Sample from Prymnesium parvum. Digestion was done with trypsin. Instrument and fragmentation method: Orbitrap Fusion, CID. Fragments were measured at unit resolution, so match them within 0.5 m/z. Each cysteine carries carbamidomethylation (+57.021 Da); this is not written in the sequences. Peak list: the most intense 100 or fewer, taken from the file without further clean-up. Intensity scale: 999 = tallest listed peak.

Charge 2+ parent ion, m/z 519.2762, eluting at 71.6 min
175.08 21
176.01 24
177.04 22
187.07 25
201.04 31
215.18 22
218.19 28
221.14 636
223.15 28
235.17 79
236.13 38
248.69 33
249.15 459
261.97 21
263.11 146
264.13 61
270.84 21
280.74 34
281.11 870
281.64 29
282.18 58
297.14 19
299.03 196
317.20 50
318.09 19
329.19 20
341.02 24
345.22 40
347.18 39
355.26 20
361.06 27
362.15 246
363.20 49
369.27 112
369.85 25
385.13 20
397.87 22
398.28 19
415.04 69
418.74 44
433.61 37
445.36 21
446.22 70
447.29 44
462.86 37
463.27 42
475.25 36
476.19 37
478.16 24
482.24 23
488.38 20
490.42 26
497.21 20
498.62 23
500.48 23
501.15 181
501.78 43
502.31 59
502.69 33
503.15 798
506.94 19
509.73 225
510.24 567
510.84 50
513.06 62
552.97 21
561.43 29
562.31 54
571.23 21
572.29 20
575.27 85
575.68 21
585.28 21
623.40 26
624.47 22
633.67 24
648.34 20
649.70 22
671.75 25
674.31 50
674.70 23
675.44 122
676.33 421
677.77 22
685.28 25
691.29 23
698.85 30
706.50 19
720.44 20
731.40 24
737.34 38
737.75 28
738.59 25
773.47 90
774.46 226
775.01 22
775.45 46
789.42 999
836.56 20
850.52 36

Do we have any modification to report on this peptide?
No modification to report.

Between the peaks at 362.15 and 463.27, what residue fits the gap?
The spacing comes out at 101.12. That corresponds to threonine (T), residue mass 101.05.

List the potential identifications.
TFLTEVEAK (confidence 99%)

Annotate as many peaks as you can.
218.19,y2
221.14,a2
249.15,b2
347.18,y3
362.15,b3
363.20,b3 M+1
463.27,b4
510.24,p-H2O^2+
575.27,y5
676.33,y6
691.29,b6
789.42,y7

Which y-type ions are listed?
y2, y3, y5, y6 and y7.